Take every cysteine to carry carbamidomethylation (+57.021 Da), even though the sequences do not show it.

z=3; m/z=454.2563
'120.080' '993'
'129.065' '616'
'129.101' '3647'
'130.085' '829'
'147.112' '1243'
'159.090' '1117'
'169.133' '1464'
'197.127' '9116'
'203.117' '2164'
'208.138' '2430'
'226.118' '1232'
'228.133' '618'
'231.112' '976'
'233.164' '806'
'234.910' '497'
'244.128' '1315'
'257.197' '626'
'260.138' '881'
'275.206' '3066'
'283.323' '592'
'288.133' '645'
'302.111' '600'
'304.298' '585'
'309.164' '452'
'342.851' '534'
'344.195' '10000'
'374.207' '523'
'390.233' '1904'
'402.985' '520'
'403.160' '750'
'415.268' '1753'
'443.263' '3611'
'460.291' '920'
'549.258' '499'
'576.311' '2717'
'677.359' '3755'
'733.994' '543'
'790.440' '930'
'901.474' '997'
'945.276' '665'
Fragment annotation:
immonium F: 120.080
y1-H2O: 129.101
y1-NH3: 130.085
y1: 147.112
immonium W: 159.090
a2: 169.133
b2: 197.127
int VQ: 228.133
int DK: 244.128
y2-H2O: 257.197
int TW-CO: 260.138
y2: 275.206
int TW: 288.133
int WD: 302.111
b3: 344.195
y3: 390.233
int TWD: 403.160
a4: 415.268
b4: 443.263
y4: 576.311
y5: 677.359
y6: 790.440
y7-NH3: 901.474
Candidate: [Delta:H(2)C(2)]-IGFVQLTWDKK (prob. 90%)
Modifications: an acetaldehyde adduct on the N-terminus | Calculated mass: 1359.7551 Da | Precursor error: -5.9 ppm | Intensity explained: 78% | Backbone bonds with an ion: 9 of 10 | Species: Flavobacterium johnsoniae | Order not shown by the fragments: I1-G2

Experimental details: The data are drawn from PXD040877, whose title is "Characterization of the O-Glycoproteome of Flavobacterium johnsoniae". The specimen is from Flavobacterium johnsoniae UW101. The digest was prepared with trypsin. Which instrument? Orbitrap Fusion Lumos.